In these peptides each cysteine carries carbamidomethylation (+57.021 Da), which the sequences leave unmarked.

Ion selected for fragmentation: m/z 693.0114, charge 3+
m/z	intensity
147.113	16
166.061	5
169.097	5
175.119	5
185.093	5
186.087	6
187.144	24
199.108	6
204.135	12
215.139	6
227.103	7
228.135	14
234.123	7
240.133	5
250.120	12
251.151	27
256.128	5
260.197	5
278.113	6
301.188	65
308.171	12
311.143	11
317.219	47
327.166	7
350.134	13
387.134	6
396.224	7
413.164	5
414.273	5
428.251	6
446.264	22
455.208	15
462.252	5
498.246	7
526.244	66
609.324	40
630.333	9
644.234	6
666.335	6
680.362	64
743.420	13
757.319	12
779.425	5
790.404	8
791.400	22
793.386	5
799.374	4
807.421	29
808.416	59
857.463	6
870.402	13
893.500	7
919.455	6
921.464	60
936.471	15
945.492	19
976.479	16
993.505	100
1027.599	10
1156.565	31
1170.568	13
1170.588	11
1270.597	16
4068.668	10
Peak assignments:
147.113 → y1
169.097 → AP internal
186.087 → GQ internal
228.135 → LN internal
240.133 → APA internal
250.120 → NY-CO internal
251.151 → b2
260.197 → y2
278.113 → NY internal
308.171 → b3
317.219 → y3
350.134 → YEG internal
396.224 → PALN internal
413.164 → HGM[+15.9949]A internal
428.251 → y4-H2O
446.264 → y4
455.208 → b4
498.246 → a5
526.244 → b5
609.324 → y5
630.333 → b7-CH4SO
680.362 → y6
743.420 → b8-CH4SO
779.425 → a8
790.404 → y7-H2O
791.400 → y7-NH3
807.421 → b8
808.416 → y7
857.463 → b9-CH4SO
919.455 → y8-NH3
921.464 → b9
936.471 → y8
976.479 → y9-NH3
993.505 → y9
1156.565 → y10
1270.597 → y11
Ranked matches: {"IHGM[+15.9949]APALNYGQQAYEGLK": "99%"}
Modified residues: oxidation on M4 | Monoisotopic mass: 2076.0099 Da | Error: +1.2 ppm | Explained intensity: 73% | Cleavages seen: 15 of 18 | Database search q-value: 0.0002 | Protein match: Branched-chain-amino-acid aminotransferase (BJF96_g6365, A0A444RRT8) | Residues: 52-70 | Residues whose order the peaks leave open: I1-H2, P6-L8

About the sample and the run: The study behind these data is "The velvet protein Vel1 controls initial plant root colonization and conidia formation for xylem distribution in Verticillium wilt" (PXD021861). The sample was taken from Verticillium dahliae JR2. Proteolysis was carried out with trypsin. Instrument = Q Exactive HF. Charge deconvolution was applied to those fragments whose charge was readable.